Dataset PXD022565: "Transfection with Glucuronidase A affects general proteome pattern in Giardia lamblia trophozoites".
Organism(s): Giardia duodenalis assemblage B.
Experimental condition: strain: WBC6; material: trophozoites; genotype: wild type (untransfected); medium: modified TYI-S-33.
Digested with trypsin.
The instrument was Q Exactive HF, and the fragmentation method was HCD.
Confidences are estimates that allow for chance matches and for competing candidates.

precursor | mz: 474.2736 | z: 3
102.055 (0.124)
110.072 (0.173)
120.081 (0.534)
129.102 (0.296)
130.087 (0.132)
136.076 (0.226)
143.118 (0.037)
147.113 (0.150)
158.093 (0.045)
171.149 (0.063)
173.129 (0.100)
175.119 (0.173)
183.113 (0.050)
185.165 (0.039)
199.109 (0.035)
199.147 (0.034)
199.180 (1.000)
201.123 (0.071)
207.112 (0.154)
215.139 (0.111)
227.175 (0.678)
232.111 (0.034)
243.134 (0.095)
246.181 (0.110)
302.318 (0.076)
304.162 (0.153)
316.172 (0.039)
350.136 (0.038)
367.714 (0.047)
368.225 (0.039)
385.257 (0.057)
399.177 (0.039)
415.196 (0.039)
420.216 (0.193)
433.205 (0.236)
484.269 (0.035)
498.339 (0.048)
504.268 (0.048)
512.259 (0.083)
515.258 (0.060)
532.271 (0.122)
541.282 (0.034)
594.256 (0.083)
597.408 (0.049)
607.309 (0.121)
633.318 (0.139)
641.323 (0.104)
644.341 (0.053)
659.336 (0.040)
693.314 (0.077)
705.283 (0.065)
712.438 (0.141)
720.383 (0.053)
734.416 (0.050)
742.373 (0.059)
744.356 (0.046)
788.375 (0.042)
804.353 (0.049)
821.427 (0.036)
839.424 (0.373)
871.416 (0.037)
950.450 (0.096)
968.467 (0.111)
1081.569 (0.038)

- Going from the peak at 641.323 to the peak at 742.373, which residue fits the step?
  Observed 101.050, residue mass 101.048, matched to threonine (T).

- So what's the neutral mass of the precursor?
  1419.799 Da, where the mass equals 3 times (m/z − 1.00728).

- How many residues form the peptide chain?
  Residues: 12.

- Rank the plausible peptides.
  LLLLEPTHEEVK
Match confidence: 99%

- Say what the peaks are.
  a2 199.18, b2 227.18, y7 839.42, y1-H2O 129.10, y7^2 420.22, immonium H 110.07, y1 147.11, y1-NH3 130.09, immonium E 102.06, y9-H2O^2 532.27, internal LE-CO 215.14, y8 968.47, y2 246.18, y5 641.32, y8-H2O 950.45, internal LE 243.13, y6 742.37, y4 504.27, internal PT 199.11, y9^2 541.28
Probably co-isolated: FGHGIFETVEER (3+), giving y1 175.12, y2 304.16, b4 399.18, y3 433.21, b5 512.26, y5 633.32, b7 788.38